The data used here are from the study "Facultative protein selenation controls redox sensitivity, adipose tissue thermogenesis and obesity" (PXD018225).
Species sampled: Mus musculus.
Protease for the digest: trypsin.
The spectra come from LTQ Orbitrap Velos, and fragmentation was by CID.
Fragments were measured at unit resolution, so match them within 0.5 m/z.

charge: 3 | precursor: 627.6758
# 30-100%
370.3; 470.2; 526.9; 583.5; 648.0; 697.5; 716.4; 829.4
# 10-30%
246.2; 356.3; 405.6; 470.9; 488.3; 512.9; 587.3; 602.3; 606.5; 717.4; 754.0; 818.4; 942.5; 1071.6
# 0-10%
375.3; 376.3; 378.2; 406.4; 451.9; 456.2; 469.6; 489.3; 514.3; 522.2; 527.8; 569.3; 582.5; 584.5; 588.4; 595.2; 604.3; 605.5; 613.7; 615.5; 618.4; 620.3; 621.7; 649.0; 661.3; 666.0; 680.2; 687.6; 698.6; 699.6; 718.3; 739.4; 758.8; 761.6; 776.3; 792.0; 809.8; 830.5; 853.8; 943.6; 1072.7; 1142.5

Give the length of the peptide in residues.
A total of 14 residues.

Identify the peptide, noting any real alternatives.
{"[+229.1629]-EWGHAELLEVLEAR": 0.99}

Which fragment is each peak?
246.2 y2
375.3 y3
488.3 y4
587.3 y5
716.4 y6
829.4 y7
942.5 y8
1071.6 y9
1142.5 y10
602.3 b3
739.4 b4
370.3 b4++
405.6 b5++
526.9 b7++
583.5 b8++
648.0 b9++
697.5 b10++
754.0 b11++
818.4 b12++
569.3 y5-H2O
470.2 b6++ or y4-H2O
489.3 y4 isotope
588.4 y5 isotope
717.4 y6 isotope
830.5 y7 isotope
943.6 y8 isotope
1072.7 y9 isotope

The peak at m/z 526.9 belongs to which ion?
At m/z 526.9 the ion is b7++, which denotes the first 7 residues (EWGHAEL), charge 2+.

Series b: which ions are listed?
b3, b4, b5, b7, b8, b9, b10, b11 and b12.

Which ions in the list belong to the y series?
y2, y3, y4, y5, y6, y7, y8, y9 and y10.